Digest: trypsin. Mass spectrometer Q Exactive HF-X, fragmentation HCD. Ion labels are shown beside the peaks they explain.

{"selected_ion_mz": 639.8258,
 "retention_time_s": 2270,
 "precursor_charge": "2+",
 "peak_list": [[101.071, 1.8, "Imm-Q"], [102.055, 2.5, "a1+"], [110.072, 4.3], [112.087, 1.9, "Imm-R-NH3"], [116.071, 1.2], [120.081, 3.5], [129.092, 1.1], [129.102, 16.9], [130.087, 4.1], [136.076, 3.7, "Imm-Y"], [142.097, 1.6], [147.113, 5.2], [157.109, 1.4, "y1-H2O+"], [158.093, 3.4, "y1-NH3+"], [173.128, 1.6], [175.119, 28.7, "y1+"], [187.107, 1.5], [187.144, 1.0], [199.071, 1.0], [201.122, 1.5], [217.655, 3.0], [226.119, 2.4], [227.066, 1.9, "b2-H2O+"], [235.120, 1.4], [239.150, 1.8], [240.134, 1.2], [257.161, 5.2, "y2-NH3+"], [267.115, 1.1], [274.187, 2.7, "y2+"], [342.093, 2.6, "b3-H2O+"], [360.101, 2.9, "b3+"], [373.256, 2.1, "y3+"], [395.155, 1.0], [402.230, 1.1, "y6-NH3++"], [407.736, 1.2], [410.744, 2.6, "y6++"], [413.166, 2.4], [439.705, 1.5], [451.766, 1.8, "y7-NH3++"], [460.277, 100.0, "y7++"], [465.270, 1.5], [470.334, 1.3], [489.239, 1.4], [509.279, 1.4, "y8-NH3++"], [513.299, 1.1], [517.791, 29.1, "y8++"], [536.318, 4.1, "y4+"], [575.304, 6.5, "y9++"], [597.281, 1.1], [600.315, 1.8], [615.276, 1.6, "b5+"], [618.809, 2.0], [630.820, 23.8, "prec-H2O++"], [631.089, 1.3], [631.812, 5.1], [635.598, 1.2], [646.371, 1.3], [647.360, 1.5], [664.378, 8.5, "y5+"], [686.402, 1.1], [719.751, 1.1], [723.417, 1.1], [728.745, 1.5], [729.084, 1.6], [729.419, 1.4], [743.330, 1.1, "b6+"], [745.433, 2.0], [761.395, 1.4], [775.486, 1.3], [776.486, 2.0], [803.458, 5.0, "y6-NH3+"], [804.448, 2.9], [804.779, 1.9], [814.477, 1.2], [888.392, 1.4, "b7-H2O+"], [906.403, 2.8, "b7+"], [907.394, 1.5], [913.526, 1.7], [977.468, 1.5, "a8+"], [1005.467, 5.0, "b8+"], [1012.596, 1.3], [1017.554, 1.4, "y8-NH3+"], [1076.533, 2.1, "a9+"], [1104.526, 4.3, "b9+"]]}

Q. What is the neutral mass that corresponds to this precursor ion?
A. 1277.637 Da, i.e. (m/z − 1.00728) × 2.

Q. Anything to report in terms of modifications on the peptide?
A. No reportable modification.

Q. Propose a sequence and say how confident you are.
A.
  EDDVRQYVVR (99%)

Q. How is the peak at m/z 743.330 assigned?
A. The ion b6+ gives the peak at m/z 743.330; it corresponds to the first 6 residues (EDDVRQ), charge 1+.

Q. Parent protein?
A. Small ribosomal subunit protein eS6 (Rps6, P62754), residues 150 to 159.

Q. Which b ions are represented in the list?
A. b3, b5, b6, b7, b8 and b9.

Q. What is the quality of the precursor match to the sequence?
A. Calculated m/z 639.8255 implies an error of +0.5 ppm.